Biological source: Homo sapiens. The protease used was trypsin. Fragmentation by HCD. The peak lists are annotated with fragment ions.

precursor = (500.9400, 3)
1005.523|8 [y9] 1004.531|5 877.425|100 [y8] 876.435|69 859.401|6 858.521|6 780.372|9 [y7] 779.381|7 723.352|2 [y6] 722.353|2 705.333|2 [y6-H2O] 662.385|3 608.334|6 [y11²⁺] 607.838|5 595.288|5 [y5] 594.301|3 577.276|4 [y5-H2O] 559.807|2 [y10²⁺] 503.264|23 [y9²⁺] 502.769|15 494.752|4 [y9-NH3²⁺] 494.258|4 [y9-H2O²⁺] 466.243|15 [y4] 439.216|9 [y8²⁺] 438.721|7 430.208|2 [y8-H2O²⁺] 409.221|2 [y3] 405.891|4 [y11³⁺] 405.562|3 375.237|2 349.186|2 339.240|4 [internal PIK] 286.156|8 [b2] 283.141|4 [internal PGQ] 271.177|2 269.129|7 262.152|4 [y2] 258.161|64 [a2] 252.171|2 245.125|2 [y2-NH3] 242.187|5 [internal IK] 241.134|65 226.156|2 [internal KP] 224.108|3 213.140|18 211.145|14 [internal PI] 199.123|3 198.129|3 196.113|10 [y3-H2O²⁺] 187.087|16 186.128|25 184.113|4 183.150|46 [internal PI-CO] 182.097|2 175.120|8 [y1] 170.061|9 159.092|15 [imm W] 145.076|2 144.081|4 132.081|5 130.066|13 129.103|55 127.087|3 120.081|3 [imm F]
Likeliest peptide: WVPIKPGQQ(deam)GFSR
Probability: 85%
Other possibilities: WVPIKPGQ(deam)QGFSR [10%]
Calculated monoisotopic mass: 1499.7885 Da
Error: +6.4 ppm
Precursor neutral mass: 1499.798 Da